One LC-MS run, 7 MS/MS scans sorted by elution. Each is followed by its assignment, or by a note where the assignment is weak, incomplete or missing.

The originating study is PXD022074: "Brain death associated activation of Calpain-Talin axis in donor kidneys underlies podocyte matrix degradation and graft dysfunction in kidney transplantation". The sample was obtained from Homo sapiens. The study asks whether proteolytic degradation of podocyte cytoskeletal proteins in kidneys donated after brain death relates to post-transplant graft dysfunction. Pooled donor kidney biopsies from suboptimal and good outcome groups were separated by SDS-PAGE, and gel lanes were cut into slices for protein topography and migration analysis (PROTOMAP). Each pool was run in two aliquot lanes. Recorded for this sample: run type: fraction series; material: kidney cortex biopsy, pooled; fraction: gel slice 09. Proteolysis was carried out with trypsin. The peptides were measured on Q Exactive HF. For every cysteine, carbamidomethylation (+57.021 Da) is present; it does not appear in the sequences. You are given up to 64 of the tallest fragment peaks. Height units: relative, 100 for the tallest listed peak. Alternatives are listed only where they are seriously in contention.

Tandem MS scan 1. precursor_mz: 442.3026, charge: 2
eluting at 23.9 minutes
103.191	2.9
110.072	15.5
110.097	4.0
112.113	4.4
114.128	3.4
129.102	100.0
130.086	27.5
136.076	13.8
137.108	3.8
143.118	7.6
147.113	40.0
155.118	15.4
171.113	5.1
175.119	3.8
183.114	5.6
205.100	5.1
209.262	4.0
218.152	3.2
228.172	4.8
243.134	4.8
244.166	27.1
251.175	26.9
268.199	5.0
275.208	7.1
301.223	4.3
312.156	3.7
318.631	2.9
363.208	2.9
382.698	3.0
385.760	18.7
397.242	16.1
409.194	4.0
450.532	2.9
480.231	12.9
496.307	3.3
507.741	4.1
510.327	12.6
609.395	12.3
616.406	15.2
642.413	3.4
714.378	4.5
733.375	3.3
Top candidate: [+26.0157]-IKEIVKK [fairly confident, 85%]
Cleavages seen: 5 of 6 | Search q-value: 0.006 | Order not shown by the fragments: I1-K2
Ion assignments: 147.11 y1, 275.21 y2, 616.41 y5, 268.20 b2, 397.24 b3, 510.33 b4, 609.40 b5, 129.10 y1-H2O, 130.09 y1-NH3, 251.18 b2-NH3, 112.11 a1

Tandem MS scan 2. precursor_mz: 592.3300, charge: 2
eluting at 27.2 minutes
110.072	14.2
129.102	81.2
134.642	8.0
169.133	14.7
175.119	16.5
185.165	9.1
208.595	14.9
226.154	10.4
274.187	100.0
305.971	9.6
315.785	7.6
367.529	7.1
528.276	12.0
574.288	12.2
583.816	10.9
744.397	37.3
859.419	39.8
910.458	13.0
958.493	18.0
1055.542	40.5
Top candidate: KPVDLGGQDVR [confident, 99%]
Cleavages seen: 7 of 10 | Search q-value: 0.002 | Protein: Xaa-Pro aminopeptidase 2 (XPNPEP2, O43895) | Order not shown by the fragments: L5-G6, G7-D9
Ion assignments: 175.12 y1, 274.19 y2, 574.29 y5, 744.40 y7, 859.42 y8, 958.49 y9, 1055.54 y10, 528.28 y10^2, 226.15 b2, 910.46 b9, 583.82 precursor-NH3^2

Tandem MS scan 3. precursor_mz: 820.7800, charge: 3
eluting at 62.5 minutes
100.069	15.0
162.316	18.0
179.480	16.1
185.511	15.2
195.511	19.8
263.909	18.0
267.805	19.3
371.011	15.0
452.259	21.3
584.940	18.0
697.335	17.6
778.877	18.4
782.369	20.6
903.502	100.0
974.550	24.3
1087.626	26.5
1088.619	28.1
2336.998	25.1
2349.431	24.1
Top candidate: VKLM[+15.9949]QADLGGTEILAPLQNIYR selected as M+1 [tentative, 50%] / VKLM[+15.9949]Q[+0.9840]ADLGGTEILAPLQNIYR [doubtful, 10%]
Ion assignments under the best match: 903.50 y7, 452.26 y7^2, 974.55 y8, 1087.63 y9

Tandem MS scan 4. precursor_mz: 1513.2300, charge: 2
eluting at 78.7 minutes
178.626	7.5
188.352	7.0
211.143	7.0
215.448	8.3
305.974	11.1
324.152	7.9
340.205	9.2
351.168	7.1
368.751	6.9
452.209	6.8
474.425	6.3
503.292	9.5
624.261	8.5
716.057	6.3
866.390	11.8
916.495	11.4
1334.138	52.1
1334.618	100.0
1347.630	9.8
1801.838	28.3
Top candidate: LPFPPEQGDELPELDNMADNWLGSIAR selected as M+1 [tentative, 55%]
Ion assignments: 503.29 y5, 916.50 y8, 1347.63 y12, 1801.84 y16, 211.14 b2, 340.21 b3-H2O, 324.15 int(PPE), 452.21 int(PPEQ), 624.26 int(PPEQGD)

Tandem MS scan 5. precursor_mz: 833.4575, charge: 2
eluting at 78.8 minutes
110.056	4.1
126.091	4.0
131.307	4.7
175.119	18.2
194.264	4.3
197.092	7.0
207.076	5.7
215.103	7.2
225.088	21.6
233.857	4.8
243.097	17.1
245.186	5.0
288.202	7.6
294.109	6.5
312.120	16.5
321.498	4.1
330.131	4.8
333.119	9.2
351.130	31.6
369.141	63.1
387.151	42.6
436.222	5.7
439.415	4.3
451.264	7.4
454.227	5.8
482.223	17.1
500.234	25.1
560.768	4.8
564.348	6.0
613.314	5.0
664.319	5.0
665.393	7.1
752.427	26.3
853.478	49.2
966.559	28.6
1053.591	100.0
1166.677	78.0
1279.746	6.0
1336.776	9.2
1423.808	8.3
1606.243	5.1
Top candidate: [+42.0106]-EASGLLSLTSTLYLR [leaning, 80%]
Ion assignments: 175.12 y1, 288.20 y2, 451.26 y3, 564.35 y4, 665.39 y5, 752.43 y6, 853.48 y7, 966.56 y8, 1053.59 y9, 1166.68 y10, 1279.75 y11, 1336.78 y12, 1423.81 y13, 243.10 b2, 330.13 b3, 387.15 b4, 500.23 b5, 613.31 b6, 225.09 b2-H2O, 312.12 b3-H2O, 369.14 b4-H2O, 482.22 b5-H2O, 215.10 a2

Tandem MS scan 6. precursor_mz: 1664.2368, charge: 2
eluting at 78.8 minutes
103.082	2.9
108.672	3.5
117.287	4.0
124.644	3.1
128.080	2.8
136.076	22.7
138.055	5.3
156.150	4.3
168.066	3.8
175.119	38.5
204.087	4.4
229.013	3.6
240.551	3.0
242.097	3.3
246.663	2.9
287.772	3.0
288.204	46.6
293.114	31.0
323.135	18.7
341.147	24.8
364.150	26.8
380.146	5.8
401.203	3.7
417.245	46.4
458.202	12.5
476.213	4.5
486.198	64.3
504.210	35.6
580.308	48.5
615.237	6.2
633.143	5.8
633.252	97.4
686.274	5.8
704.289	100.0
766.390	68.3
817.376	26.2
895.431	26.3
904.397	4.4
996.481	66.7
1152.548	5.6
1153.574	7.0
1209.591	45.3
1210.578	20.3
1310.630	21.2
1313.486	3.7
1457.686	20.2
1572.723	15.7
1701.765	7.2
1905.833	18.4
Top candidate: VN[-17.0265]GSYEALSGGSTSEGFEDFTGGVTEWYELR [leaning, 70%]
Ion assignments: 175.12 y1, 288.20 y2, 417.25 y3, 580.31 y4, 766.39 y5, 895.43 y6, 996.48 y7, 1209.59 y10, 1310.63 y11, 1457.69 y12, 1572.72 y13, 1701.77 y14, 341.15 b4, 504.21 b5, 633.25 b6, 704.29 b7, 817.38 b8, 904.40 b9, 323.14 b4-H2O, 486.20 b5-H2O, 615.24 b6-H2O, 686.27 b7-H2O, 476.21 a5, 293.11 int(YE), 364.15 int(YEA), 380.15 int(SYE), 401.20 int(EALS), 136.08 immonium Y

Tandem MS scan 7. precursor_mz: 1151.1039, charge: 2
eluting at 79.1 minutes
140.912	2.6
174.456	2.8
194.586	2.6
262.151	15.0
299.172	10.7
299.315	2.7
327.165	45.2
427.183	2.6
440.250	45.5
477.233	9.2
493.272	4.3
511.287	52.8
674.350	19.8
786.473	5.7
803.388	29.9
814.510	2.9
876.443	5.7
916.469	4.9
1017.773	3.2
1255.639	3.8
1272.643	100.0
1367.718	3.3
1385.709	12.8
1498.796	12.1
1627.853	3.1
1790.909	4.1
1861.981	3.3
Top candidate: [+42.0106]-AGGVLAYELLPALDEVLASDSR [tentative, 40%]
Ion assignments: 262.15 y2, 876.44 y8, 1272.64 y12, 1385.71 y13, 1498.80 y14, 1627.85 y15, 1790.91 y16, 327.17 b4, 440.25 b5, 511.29 b6, 674.35 b7, 803.39 b8, 916.47 b9, 1367.72 y13-H2O, 493.27 b6-H2O, 299.17 a4, 477.23 int(LAYE)